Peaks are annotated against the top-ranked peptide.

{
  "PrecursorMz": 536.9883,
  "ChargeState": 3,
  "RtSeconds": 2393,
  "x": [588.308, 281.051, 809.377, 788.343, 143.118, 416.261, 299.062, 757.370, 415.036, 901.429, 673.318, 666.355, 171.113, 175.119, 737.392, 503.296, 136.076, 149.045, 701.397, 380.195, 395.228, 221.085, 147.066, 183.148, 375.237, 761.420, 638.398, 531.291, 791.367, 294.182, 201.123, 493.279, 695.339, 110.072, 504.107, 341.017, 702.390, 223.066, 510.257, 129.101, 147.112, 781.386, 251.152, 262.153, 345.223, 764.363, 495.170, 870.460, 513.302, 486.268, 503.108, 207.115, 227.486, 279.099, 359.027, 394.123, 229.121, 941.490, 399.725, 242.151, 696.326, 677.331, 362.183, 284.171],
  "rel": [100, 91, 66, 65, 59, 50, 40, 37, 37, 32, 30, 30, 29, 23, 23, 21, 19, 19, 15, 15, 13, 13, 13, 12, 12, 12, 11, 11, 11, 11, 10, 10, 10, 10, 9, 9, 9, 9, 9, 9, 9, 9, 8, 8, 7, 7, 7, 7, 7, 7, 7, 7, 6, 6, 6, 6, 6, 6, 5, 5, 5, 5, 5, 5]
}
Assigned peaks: 147.112 y1 +K | 284.171 y2 +H | 638.398 y5 +LQI | 761.420 b6 | 129.101 y1-H2O | 416.261 y7-NH3++ | 110.072 Imm-H | 136.076 Imm-Y
Proposed peptides:
  KIQLYDPILQIHK: 90%
PTMs: none
Calculated monoisotopic mass: 1607.9399 Da
Precursor mass error: +2.0 ppm
Intensity explained: 11%
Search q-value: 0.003
Species: Bos taurus
Precursor neutral mass: 1607.943 Da
Apparently also in the isolation window: GLIDYDTFK (2+, m/z 536.27): 171.113 b2 | 294.182 y2 | 395.228 y3 | 510.257 y4 | 673.318 y5 | 788.343 y6 | 901.429 y7

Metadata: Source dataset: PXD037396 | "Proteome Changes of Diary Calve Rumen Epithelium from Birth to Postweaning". The sample was sourced from Bos taurus. Sample conditions: strain: Holstein; material: rumen epithelium. Digested with trypsin. Instrument = Q Exactive HF; fragmentation = HCD.